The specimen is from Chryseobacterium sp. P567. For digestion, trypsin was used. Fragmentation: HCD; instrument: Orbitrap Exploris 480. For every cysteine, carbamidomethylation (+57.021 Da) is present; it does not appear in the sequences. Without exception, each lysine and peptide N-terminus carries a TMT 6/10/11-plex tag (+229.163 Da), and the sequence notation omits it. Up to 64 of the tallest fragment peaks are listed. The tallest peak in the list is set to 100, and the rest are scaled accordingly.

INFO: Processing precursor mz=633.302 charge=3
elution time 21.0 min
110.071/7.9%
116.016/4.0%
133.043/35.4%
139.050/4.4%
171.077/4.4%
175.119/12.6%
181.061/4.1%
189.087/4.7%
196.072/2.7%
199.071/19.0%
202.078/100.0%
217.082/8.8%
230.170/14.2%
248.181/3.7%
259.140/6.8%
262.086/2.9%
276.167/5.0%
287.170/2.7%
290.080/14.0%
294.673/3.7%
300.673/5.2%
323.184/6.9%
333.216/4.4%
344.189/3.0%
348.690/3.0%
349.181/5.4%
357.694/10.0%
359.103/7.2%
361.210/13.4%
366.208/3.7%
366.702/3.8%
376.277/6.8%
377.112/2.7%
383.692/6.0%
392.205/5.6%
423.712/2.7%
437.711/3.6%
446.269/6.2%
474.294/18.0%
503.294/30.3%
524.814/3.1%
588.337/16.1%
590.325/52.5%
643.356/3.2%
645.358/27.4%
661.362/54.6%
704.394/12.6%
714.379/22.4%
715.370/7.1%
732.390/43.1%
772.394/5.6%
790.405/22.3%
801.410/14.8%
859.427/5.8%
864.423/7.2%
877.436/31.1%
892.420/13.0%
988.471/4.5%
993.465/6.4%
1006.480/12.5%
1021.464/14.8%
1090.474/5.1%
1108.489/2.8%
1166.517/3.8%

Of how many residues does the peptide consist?
16 residues long.

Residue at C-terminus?
The residue is arginine (R).

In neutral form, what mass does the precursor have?
1896.884 Da. Working: subtract the proton mass 1.00728 from the m/z, then multiply by 3.

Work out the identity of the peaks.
{"imm(C(cam))": 133.04, "y1": 175.12, "ES-CO internal": 189.09, "ES-H2O internal": 199.07, "ES internal": 217.08, "tag ion": 230.17, "y2-NH3": 259.14, "CE-CO internal": 262.09, "y2": 276.17, "CE internal": 290.08, "a1": 333.22, "SCE-H2O internal": 359.10, "b1": 361.21, "SCE internal": 377.11, "y4": 446.27, "b2": 474.29, "y5": 503.29, "b3": 588.34, "y6": 590.33, "y7-H2O": 643.36, "b4": 645.36, "y7": 661.36, "a5": 704.39, "b5-H2O": 714.38, "b5-NH3": 715.37, "b5": 732.39, "y8-H2O": 772.39, "y8": 790.41, "y9-H2O": 859.43, "a6": 864.42, "y9": 877.44, "b6": 892.42, "y10-H2O": 988.47, "a7": 993.47, "y10": 1006.48, "b7": 1021.46, "b8": 1108.49, "y11": 1166.52}

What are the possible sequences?
MINGSCESEASGGITR [very high]

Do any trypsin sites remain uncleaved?
Missed cleavages: none.

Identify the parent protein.
nicotinate-nucleotide diphosphorylase (carboxylating) (nadC, A0A411DR94, Chryseobacterium indologenes), residues 237 to 252.

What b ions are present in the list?
b1, b2, b3, b4, b5, b6, b7 and b8.